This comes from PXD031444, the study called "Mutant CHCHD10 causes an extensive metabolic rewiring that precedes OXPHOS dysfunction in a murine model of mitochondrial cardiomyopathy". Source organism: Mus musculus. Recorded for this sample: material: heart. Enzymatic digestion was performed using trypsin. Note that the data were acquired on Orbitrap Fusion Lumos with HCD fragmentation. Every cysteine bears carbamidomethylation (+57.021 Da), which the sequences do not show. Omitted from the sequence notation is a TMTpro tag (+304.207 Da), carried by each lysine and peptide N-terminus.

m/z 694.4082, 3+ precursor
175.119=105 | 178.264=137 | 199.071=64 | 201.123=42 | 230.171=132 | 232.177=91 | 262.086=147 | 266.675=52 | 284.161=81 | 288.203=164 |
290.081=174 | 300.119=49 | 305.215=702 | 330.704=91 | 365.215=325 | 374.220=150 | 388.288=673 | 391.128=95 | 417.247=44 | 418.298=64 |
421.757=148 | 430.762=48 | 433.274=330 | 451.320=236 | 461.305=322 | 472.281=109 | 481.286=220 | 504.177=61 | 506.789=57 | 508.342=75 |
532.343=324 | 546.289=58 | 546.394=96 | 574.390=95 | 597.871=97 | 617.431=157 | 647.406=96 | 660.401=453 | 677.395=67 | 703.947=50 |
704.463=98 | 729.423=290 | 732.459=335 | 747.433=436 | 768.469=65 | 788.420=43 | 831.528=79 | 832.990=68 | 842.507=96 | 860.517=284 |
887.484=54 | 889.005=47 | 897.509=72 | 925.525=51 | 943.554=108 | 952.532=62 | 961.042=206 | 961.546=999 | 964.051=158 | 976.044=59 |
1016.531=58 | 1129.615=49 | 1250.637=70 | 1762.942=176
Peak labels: 175.119 -> y1 | 288.203 -> y2 | 417.247 -> y3 | 546.289 -> y4 | 788.420 -> y6 | 887.484 -> y7 | 1016.531 -> y8 | 1129.615 -> y9 | 597.871 -> b5++ | 647.406 -> b6++ | 703.947 -> b7++ | 768.469 -> b8++ | 832.990 -> b9++ | 897.509 -> b10++ | 889.005 -> b10-NH3++ | 305.215 -> tag ion
Hits: {"NTKIEVLEEELR": "90%"}
PTMs: only the fixed ones | Calculated mass: 2080.2025 Da | Matched intensity: 17% | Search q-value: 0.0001 | Species: Mus musculus | Residues whose order the peaks leave open: N1-K3